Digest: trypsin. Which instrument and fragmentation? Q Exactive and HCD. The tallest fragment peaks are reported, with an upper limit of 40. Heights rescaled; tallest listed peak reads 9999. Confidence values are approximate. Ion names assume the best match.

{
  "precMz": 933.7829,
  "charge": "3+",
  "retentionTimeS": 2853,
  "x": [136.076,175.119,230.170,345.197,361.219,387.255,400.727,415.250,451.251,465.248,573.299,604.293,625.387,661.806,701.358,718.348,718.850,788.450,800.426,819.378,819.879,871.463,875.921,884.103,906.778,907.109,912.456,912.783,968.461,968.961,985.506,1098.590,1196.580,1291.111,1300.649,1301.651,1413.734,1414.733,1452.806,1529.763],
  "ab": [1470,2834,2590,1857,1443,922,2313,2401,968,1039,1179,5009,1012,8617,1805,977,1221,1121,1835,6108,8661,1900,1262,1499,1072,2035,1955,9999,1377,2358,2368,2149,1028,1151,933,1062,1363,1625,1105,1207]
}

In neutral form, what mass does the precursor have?
2798.327 Da, i.e. (m/z − 1.00728) × 3.

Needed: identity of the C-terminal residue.
That is arginine (R).

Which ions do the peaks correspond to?
y1 175.12, y3 361.22, b1 345.20, b5²⁺ 400.73, b6²⁺ 465.25, b8²⁺ 604.29, b9²⁺ 661.81, b10²⁺ 718.35, b12²⁺ 819.38, b13²⁺ 875.92, b15²⁺ 968.46, y5-CH4SO 573.30, y6-CH4SO 701.36, y7-CH4SO 800.43, y8-CH4SO 871.46, y9-CH4SO 985.51, y10-CH4SO 1098.59, y12-CH4SO 1300.65, y13-CH4SO 1413.73, b6-NH3 912.46, imm(Y) 136.08, whole tag 230.17, b10²⁺ iso1 718.85, b12²⁺ iso1 819.88, b15²⁺ iso1 968.96, y12-CH4SO iso1 1301.65, y13-CH4SO iso1 1414.73

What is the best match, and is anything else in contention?
[+229.1629]-DALRDEYDDLSDLNAVQM[+15.9949]ESVR
Certainty: secure
Also possible: nothing close

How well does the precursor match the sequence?
Expected m/z 933.7817; deviation +1.3 ppm.

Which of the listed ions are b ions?
b1, b5, b6, b8, b9, b10, b12, b13 and b15.